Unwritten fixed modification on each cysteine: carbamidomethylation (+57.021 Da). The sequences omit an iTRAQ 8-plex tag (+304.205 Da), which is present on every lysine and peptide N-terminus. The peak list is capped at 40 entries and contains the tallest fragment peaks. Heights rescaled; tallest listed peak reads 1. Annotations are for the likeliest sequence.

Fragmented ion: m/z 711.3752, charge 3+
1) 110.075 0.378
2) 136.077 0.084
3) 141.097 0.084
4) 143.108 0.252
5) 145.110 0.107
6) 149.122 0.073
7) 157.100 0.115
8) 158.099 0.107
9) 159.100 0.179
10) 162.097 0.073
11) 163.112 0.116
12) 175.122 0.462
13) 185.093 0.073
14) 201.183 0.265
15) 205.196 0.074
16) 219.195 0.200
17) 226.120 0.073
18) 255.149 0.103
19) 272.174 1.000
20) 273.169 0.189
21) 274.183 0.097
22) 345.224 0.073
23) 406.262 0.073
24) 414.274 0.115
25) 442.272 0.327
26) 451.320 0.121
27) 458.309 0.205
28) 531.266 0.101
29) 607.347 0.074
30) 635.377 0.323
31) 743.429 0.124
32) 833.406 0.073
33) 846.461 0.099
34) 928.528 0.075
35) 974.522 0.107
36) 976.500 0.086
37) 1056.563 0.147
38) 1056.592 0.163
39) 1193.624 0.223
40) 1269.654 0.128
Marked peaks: y1 = 175.122 | b1 = 442.272 | y12 = 1193.624 | y4 = 458.309 | y11 = 1056.592 | y7 = 743.429 | a1 = 414.274 | y2 = 274.183 | y9 = 928.528 | y3 = 345.224
Top candidate: HPSELAHGANAGLDIAVR (confidence 99%)
PTMs: only the fixed ones
Elemental formula: C85[13C]7H150N29[15N]O28
Calculated monoisotopic mass: 2131.1441 Da
Precursor mass error: -18.9 ppm
Matched intensity: 28%
Bonds covered: 9 of 17
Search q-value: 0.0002
Order taken from the database: P2-A6, G8-A9, N10-A11, G12-D14

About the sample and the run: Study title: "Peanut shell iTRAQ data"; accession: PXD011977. Source organism: Arachis hypogaea. Conditions of this sample: run type: fraction series; material: shell; extract: high-pH reversed-phase peptide fraction; itraq channels: mixed treatment conditions. Digestion protease: trypsin. Spectra from TripleTOF 5600.